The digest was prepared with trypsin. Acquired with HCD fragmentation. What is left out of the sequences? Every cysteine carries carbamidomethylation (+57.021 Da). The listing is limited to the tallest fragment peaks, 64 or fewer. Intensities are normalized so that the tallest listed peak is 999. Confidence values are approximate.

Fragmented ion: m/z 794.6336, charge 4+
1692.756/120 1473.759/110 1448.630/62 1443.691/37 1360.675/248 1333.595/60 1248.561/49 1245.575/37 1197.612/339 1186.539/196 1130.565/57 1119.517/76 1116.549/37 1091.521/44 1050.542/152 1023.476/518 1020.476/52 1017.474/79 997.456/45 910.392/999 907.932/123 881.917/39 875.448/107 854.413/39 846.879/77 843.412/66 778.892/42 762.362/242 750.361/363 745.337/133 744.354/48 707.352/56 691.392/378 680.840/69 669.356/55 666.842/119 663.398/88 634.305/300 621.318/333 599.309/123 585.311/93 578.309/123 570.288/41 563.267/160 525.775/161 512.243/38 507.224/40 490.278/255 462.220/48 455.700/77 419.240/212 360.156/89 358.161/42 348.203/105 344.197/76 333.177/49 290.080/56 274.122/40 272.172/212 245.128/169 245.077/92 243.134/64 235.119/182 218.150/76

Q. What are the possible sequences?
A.
#1 ALEQQVEEMRTQLEELEDELQATEDAK - 0.99

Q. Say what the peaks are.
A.
218.150: y(2)
333.177: y(3)
358.161: internal VEE
462.220: y(4)
563.267: y(5)
570.288: b(5)
634.305: y(6)
669.356: b(6)
744.354: y(7)-H2O
745.337: y(7)-NH3
750.361: y(19)+++
762.362: y(7)
778.892: b(13)++
843.412: b(14)++
875.448: y(8)
907.932: b(15)++
1020.476: b(17)-NH3++
1119.517: y(10)
1245.575: y(21)-NH3++
1248.561: y(11)
1443.691: b(12)

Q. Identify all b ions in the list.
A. b5, b6, b12, b13, b14 and b15.